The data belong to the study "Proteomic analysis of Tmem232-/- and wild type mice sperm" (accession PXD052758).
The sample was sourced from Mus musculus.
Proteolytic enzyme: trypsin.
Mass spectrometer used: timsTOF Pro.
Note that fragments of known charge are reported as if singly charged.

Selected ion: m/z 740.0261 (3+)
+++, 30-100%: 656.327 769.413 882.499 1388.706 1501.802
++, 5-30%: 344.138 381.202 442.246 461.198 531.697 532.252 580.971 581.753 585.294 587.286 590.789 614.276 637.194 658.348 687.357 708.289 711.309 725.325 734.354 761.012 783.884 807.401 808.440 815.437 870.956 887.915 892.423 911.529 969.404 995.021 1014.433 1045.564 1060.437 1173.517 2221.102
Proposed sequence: W[Dioxidation]NQQQLDDLYLIAIC[Carbamidomethyl]HR
Posterior probability: 85%
Mods: dioxidation on W1 and carbamidomethylation on C15
Monoisotopic mass: 2217.0637 Da
Mass error: -3.3 ppm
Share of listed intensity explained: 51%
Organism: Mus musculus
Precursor neutral mass: 2217.056 Da
Order not fixed by the main ion series: W1-Q4, I14-R17
Fragment ions: 585.294 (y4) | 656.327 (y5) | 769.413 (y6) | 882.499 (y7) | 1045.564 (y8) | 1388.706 (y11) | 1501.802 (y12) | 815.437 (y13^2) | 1060.437 (b8) | 1173.517 (b9) | 734.354 (p-NH3^3)